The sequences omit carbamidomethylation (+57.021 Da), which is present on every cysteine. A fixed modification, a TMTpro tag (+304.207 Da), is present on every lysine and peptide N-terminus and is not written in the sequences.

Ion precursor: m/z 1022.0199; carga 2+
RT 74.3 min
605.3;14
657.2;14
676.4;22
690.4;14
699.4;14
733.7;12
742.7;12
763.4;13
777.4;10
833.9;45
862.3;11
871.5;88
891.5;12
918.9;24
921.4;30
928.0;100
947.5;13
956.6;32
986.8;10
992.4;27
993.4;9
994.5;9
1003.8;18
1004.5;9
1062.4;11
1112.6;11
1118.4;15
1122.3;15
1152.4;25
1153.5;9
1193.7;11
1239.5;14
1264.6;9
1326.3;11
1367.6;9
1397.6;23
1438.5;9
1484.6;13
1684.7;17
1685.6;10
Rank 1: SNVASSAACSSASSLGLGL [high, 99%]
Modified residues: only the fixed ones | Molecular formula: C77[13C]7H144N22[15N]2O32S | Precursor error: -1.1 ppm | Share of listed intensity explained: 35% | Cleavages seen: 10 of 18 | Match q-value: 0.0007 | Taxon: Homo sapiens | Observed mass: 2042.025 Da | Termini: one end was not made by the enzyme | Residues the ladder does not order: S1-V3, S6-A7, S11-A12, S14-L15, G16-L19
Fragment matches:
y10: 891.5
y12: 1122.3
y15: 1367.6
y16: 1438.5
b3: 605.3
b4: 676.4
b5: 763.4
b7: 921.4
b8: 992.4
b9: 1152.4
b10: 1239.5
b12: 1397.6
b13: 1484.6
b15: 1684.7
b8 isotope: 993.4
b9 isotope: 1153.5
b15 isotope: 1685.6

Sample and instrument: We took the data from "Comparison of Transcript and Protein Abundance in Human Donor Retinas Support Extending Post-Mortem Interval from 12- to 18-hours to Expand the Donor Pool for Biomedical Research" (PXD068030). Species sampled: Homo sapiens. The sample: material: retina (macular punch inferior to fovea); mixed in multiplex: post-mortem interval 12 h and 18 h, 7 donors; fraction: high pH fraction 25% acetonitrile. The proteins were cleaved with trypsin. Instrument: Orbitrap Eclipse, CID. Low-resolution MS/MS; allow 0.5 m/z on fragment masses.